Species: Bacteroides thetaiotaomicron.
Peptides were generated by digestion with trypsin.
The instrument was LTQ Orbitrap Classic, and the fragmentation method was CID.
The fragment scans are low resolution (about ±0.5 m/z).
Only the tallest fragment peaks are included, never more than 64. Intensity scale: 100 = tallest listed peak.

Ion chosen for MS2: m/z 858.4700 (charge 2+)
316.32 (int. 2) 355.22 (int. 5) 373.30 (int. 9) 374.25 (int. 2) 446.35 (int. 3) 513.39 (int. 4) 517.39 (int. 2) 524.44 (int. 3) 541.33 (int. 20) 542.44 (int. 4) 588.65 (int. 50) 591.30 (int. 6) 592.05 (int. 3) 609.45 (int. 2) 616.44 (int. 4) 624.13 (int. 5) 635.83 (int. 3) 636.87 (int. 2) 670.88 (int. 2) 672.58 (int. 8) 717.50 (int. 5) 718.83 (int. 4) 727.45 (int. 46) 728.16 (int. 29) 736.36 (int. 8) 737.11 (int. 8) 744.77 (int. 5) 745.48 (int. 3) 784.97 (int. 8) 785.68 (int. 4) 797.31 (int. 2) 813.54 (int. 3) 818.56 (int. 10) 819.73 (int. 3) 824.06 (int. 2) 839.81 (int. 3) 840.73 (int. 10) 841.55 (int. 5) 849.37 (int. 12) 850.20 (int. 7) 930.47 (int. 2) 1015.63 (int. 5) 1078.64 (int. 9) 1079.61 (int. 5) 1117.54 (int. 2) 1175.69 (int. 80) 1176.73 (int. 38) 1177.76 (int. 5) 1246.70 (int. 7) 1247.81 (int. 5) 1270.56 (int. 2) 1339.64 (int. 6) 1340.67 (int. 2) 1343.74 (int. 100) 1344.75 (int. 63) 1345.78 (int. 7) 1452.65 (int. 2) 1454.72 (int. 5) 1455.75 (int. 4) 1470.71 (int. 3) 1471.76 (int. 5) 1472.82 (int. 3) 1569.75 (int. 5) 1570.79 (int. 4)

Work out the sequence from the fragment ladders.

Precursor: m/z 858.4700; charge: 2+; neutral mass: 1714.925 Da.

y ladder from the C-terminus, baseline water + proton = 19.018:
y(n) 446.35: +427.33 = a stretch that the mass alone does not identify
y(n) 517.39: +71.04 = A
y(n) 616.44: +99.05 = V
y(n) 717.50: +101.06 = T
y(n) 818.56: +101.06 = T
y(n) 1078.64: +260.08 = perhaps E + M, or F + L/I, or L/I + M(+15.99), or P + Y (order unknown)
y(n) 1175.69: +97.05 = P
y(n) 1246.70: +71.01 = A
y(n) 1343.74: +97.04 = P
y(n) 1471.76: +128.02 = K/Q
Remaining mass between the last y ion and MH+: 244.17 = perhaps D + E, or F + P, or L/I + M, or M(+15.99) + P (order unknown)

b series | from N-terminus | start H+ (1.007):
b(n) 373.30: +372.29 = perhaps W + W
b(n) 541.33: +168.03 = perhaps A + P (order unknown)
b(n) 1270.56: +729.23 = a stretch that the mass alone does not identify
b(n) 1470.71: +200.15 = perhaps A + E, or C + P, or L/I + S, or T + V (order unknown)
b(n) 1569.75: +99.04 = V
Last b -> MH+ - H2O (whole peptide): 128.17 = K/Q

Putting the steps together: <244.17>(K/Q)PAP<260.08>TTVA<200.15>V(K/Q). This is not a full sequence.

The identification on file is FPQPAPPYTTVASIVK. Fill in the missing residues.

244.17 = FP (calculated 244.121)
260.08 = PY (calculated 260.116)
200.15 = SI (calculated 200.116)
Whole peptide: calculated 1714.929 Da, measured 1714.925.

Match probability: 99%
Fragment matches: 355.22 [b(3)-H2O], 373.30 [b(3)], 374.25 [b(3) 13C], 446.35 [y(4)], 513.39 [a(5)], 517.39 [y(5)], 541.33 [b(5)], 542.44 [b(5) 13C], 588.65 [y(11)++], 616.44 [y(6)], 672.58 [y(13)++], 717.50 [y(7)], 727.45 [y(14)-H2O++], 736.36 [y(14)++], 784.97 [y(15)++], 818.56 [y(8)], 819.73 [y(8) 13C], 849.37 [p-H2O++], 1078.64 [y(10)], 1079.61 [y(10) 13C], 1175.69 [y(11)], 1176.73 [y(11) 13C], 1246.70 [y(12)], 1247.81 [y(12) 13C], 1270.56 [b(12)], 1339.64 [b(13)-H2O], 1343.74 [y(13)], 1344.75 [y(13) 13C], 1454.72 [y(14)-NH3], 1455.75 [y(14)-NH3 13C], 1470.71 [b(14)], 1471.76 [y(14)], 1472.82 [y(14) 13C], 1569.75 [b(15)], 1570.79 [b(15) 13C]